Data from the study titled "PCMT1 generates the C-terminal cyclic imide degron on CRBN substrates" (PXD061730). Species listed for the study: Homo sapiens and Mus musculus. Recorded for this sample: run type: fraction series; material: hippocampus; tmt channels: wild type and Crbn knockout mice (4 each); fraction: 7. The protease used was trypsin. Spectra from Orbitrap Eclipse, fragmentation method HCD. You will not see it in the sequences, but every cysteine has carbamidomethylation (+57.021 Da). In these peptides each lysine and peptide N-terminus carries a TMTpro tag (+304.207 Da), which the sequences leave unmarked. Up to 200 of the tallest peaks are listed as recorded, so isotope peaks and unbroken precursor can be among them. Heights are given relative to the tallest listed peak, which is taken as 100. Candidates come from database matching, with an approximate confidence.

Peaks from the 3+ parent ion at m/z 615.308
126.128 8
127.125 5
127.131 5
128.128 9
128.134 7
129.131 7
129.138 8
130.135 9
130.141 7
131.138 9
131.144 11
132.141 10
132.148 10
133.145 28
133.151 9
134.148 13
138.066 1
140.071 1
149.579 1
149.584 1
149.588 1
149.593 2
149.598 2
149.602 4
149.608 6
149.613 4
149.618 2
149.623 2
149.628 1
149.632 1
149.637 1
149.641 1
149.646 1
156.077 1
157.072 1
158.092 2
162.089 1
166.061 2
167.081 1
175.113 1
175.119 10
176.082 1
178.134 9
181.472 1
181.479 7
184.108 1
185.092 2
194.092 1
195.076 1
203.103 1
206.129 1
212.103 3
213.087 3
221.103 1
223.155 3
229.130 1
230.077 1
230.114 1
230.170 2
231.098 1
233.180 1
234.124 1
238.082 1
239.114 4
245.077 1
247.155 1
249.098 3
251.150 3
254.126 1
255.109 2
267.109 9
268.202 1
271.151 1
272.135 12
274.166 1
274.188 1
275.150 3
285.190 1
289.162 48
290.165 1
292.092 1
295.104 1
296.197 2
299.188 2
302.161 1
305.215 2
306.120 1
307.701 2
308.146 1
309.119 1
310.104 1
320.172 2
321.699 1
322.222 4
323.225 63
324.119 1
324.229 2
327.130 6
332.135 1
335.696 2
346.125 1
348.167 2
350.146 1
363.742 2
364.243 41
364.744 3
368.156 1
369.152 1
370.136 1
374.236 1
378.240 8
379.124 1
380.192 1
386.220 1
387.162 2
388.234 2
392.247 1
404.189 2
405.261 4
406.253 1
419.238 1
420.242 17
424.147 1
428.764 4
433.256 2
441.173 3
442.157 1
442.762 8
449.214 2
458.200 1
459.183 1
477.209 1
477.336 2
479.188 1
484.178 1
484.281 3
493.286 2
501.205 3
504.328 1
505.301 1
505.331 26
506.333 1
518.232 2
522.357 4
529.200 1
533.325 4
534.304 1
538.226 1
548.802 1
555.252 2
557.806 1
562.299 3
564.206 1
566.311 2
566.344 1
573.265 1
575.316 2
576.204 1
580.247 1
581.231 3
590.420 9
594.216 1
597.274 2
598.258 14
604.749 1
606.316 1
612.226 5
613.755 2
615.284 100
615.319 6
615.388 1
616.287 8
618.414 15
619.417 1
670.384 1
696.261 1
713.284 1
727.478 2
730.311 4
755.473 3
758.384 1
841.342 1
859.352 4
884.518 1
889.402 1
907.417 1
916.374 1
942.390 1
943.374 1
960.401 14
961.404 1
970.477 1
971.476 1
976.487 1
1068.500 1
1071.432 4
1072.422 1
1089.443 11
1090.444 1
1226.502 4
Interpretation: LSIHETEDPNDNR, probability 99%
PTMs: only the fixed ones
Chemical formula: C70[13C]7H123N21[15N]2O29
Intensity explained: 51%
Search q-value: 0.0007
Measured neutral mass: 1842.902 Da
Termini: one end was not made by the enzyme
Order not fixed by the main ion series: L1-S2
Fragment annotation: [(175.12, "y1"), (289.16, "y2"), (404.19, "y3"), (518.23, "y4"), (308.15, "y5++"), (730.31, "y6"), (859.35, "y7"), (960.40, "y8"), (1089.44, "y9"), (1226.50, "y10"), (505.33, "b2"), (618.41, "b3"), (755.47, "b4"), (378.24, "b4++"), (884.52, "b5"), (442.76, "b5++"), (493.29, "b6++"), (557.81, "b7++"), (158.09, "y1-NH3"), (271.15, "y2-H2O"), (272.14, "y2-NH3"), (387.16, "y3-NH3"), (501.21, "y4-NH3"), (597.27, "y5-H2O"), (598.26, "y5-NH3"), (713.28, "y6-NH3"), (841.34, "y7-H2O"), (942.39, "y8-H2O"), (943.37, "y8-NH3"), (1071.43, "y9-H2O"), (1072.42, "y9-NH3"), (604.75, "y10-H2O++"), (484.28, "b6-H2O++"), (548.80, "b7-H2O++"), (606.32, "b8-H2O++"), (477.34, "a2"), (590.42, "a3"), (727.48, "a4"), (184.11, "int. PN-CO"), (185.09, "int. DP-CO"), (203.10, "int. ET-CO"), (212.10, "int. PN"), (213.09, "int. DP"), (223.16, "int. IH-CO"), (230.08, "int. ND"), (231.10, "int. ET"), (239.11, "int. HE-CO"), (245.08, "int. ED"), (249.10, "int. HE-H2O"), (251.15, "int. IH"), (267.11, "int. HE"), (327.13, "int. DPN"), (346.13, "int. TED"), (350.15, "int. HET-H2O"), (368.16, "int. HET"), (380.19, "int. IHE"), (441.17, "int. PNDN"), (442.16, "int. DPND"), (305.22, "tag ion"), (126.13, "tag reporter"), (127.13, "tag reporter"), (127.13, "tag reporter"), (128.13, "tag reporter"), (128.13, "tag reporter"), (129.13, "tag reporter"), (129.14, "tag reporter"), (130.14, "tag reporter"), (130.14, "tag reporter"), (131.14, "tag reporter"), (131.14, "tag reporter"), (132.14, "tag reporter"), (132.15, "tag reporter"), (133.15, "tag reporter"), (133.15, "tag reporter"), (134.15, "tag reporter"), (290.17, "y2 isotope"), (506.33, "b2 isotope"), (619.42, "b3 isotope"), (961.40, "y8 isotope"), (1090.44, "y9 isotope")]